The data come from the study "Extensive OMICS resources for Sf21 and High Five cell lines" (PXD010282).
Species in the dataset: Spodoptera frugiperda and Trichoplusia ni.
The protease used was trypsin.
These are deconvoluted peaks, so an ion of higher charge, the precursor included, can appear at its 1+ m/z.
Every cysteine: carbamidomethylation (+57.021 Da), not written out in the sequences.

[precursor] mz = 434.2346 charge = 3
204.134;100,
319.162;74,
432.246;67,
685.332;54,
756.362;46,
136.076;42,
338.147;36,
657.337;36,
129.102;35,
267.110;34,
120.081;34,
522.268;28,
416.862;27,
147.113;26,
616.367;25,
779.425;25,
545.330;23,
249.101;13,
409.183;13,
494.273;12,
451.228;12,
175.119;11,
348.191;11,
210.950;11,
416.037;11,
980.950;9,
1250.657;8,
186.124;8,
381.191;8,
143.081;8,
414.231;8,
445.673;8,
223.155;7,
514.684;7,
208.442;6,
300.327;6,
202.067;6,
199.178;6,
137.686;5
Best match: AAEHLYAIIDGK
Est. probability: 0.99
PTMs: none
Theoretical neutral mass: 1299.6823 Da
Error: -0.3 ppm
Backbone bonds with an ion: 9 of 11
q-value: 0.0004
Organism: Trichoplusia ni
Observed mass: 1299.682 Da
Order taken from the database: E3-H4
Marked peaks:
129.102  y1-H2O
136.076  imm Y
143.081  b2
147.113  y1
186.124  y2-H2O
204.134  y2
249.101  internal-EH-H2O
267.110  internal-EH
319.162  y3
338.147  internal-AEH
348.191  internal-LYA
381.191  a4
409.183  b4
414.231  y4-H2O
432.246  y4
451.228  internal-AEHL
494.273  a5
522.268  b5
545.330  y5
616.367  y6
657.337  a6
685.332  b6
756.362  b7
779.425  y7